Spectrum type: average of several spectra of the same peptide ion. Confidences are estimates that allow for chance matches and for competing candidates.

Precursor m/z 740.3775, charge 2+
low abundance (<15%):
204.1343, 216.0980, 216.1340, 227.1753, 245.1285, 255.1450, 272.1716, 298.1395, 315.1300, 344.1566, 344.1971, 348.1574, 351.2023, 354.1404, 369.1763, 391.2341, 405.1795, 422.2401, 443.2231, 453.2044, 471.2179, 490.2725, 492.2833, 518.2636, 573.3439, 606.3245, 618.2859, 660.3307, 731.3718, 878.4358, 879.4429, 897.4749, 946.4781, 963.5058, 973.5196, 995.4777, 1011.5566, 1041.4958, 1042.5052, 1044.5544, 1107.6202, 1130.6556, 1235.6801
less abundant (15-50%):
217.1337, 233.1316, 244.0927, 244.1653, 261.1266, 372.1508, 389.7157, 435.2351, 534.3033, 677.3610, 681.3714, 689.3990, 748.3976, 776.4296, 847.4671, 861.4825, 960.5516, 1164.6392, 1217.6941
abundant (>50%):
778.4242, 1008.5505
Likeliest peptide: DGAAGVFLAAN(deam)TFPK
Assignment confidence: secure
PTMs: deamidation on N11
Chemical formula: C68H102N16O21
Monoisotopic mass: 1478.7405 Da
Share of listed intensity explained: 19%
Taxon: Escherichia coli
Order not fixed by the main ion series: D1-A3, A9-N11, P14-K15
Assigned peaks:
- 244.1653: y2
- 391.2341: y3
- 492.2833: y4
- 244.0927: b3
- 315.1300: b4
- 372.1508: b5
- 471.2179: b6
- 618.2859: b7
- 731.3718: b8
- 660.3307: y6-H2O
- 354.1404: b5-H2O
- 453.2044: b6-H2O
- 216.0980: a3
- 344.1566: a5
- 443.2231: a6

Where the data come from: The sample was obtained from Escherichia coli. Fragmentation was carried out by HCD.